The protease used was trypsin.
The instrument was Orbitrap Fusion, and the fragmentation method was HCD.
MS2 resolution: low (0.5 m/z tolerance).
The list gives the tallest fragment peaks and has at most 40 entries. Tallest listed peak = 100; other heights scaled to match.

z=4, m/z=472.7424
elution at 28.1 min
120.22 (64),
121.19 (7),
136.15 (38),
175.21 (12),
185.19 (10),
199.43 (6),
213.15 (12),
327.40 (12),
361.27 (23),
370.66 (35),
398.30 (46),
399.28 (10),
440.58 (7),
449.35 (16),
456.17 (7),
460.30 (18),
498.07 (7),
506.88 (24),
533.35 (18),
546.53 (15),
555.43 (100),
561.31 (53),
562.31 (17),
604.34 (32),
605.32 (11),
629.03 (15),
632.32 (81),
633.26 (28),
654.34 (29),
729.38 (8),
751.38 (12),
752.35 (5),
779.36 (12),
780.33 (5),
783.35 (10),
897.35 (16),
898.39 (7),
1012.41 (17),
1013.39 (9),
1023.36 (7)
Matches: {"RIQYAFPDNEGHVSVR": "99%"}
PTMs: none
Intensity explained: 87%
Bond coverage: 11 of 15
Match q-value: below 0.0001
Measured neutral mass: 1886.940 Da
Order not shown by the fragments: R1-Q3, G11-H12, S14-V15
What each peak is:
imm. F 120.22
imm. Y 136.15
y1 175.21
b3++ 199.43
y3 361.27
y10+++ 370.66
b3 398.30
b3 M+1 399.28
y8++ 449.35
y4 460.30
y9++ 506.88
y10-H2O++ 546.53
y10++ 555.43
b4 561.31
b4 M+1 562.31
a5 604.34
y11++ 629.03
b5 632.32
b5 M+1 633.26
y6 654.34
a6 751.38
b6 779.36
b6 M+1 780.33
y7 783.35
y8 897.35
y8 M+1 898.39
y9 1012.41
y9 M+1 1013.39